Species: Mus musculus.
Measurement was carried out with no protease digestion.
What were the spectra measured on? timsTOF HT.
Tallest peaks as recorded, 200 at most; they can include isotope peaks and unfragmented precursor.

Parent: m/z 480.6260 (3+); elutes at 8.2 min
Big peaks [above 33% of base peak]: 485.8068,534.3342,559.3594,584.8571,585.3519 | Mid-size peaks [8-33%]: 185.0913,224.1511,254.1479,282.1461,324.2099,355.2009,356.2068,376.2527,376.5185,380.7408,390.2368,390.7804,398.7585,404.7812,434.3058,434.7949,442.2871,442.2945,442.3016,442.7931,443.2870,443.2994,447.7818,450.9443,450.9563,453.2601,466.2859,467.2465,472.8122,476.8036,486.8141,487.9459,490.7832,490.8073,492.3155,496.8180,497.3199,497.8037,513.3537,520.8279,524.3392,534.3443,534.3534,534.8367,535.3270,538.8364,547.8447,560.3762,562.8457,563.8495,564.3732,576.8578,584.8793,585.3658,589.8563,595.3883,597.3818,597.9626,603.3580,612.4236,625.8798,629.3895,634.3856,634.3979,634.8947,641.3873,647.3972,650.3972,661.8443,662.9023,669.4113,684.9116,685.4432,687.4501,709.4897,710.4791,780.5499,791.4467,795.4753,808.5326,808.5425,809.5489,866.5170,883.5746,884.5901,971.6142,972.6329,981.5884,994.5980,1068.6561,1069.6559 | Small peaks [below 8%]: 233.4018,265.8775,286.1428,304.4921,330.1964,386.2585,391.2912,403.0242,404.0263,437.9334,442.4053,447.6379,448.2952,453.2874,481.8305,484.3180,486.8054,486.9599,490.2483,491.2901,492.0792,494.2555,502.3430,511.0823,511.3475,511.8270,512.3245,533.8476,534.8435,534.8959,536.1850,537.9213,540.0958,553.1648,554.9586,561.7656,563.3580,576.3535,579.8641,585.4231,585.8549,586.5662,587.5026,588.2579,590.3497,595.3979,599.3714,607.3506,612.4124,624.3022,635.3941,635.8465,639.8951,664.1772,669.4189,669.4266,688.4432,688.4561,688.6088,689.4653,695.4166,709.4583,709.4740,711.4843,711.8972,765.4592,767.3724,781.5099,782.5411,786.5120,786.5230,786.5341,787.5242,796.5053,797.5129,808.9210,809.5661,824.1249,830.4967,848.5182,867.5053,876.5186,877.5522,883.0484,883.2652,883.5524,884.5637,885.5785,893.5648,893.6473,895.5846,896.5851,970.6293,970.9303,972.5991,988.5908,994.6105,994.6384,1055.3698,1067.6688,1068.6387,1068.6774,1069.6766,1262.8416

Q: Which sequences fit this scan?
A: ATVTPSPVKGKAKVG, probability 99%

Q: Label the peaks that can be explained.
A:
254.1479  b3-H2O
282.1461  PSP internal
286.1428  TPS internal
355.2009  b4-H2O
442.2871  y9(2+)
476.8036  y10-H2O(2+)
485.8068  y10(2+)
502.3430  y5
534.3342  y11(2+)
534.8367  y11(2+) isotope
559.3594  y6
576.3535  y12-NH3(2+)
576.8578  y12-NH3(2+) isotope
584.8571  y12(2+)
625.8798  y13-NH3(2+)
634.3856  y13(2+)
684.9116  y14(2+)
687.4501  y7
688.4561  y7 isotope
786.5230  y8
883.5746  y9
1067.6688  y11
1068.6774  y11 isotope
1069.6766  y11 2nd isotope

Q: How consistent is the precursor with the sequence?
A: +3.8 ppm, based on a calculated m/z of 480.6242.

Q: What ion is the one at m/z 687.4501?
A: The ion observed at m/z 687.4501 is y7. It represents the last 7 residues (KGKAKVG), charge 1+.